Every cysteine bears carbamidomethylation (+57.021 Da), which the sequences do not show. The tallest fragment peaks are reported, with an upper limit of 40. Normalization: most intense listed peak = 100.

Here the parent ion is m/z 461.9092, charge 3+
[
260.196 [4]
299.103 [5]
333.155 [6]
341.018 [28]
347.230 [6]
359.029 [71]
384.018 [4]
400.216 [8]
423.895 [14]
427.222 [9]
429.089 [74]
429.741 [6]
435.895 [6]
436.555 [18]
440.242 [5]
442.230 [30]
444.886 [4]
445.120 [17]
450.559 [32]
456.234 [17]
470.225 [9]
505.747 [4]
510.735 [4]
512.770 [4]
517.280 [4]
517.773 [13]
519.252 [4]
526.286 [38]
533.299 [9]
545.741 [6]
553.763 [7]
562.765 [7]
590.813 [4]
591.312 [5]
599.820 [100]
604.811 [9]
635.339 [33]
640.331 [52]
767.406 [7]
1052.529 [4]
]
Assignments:
- y2 +IK, 260.20
- y3 +S, 347.23
- y5 +GE, 533.30
- y7 +PH, 767.41
- y9^2 +QR, 526.29
- y10^2 +F, 599.82
- y10^3, 400.22
- y11^2 +A, 635.34
- y11^3, 423.90
- b3 +NAF, 333.16
- b9^2, 519.25
- b10^2 +S, 562.77
- y9-H2O^2, 517.28
- y9-NH3^2, 517.77
- y10-H2O^2, 590.81
- y10-NH3^2, 591.31
- b9-NH3^2, 510.74
- b10-H2O^2, 553.76
- parent-NH3^3, 456.23
First choice: NAFQRPHGESIK (0.99)
Mods: none
Formula: C60H94N20O18
Mass error: +0.2 ppm
Intensity explained: 42%
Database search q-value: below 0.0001
Protein: fructose-bisphosphate aldolase (MXAN_3743, Q1D5Z8)
Order taken from the database: Q4-R5, P6-H7, G8-E9, I11-K12

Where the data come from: The sample was prepared from Myxococcus xanthus DK 1622. Digestion enzyme: trypsin. The fragmentation method was HCD, and the measurements were made on Orbitrap Exploris 480.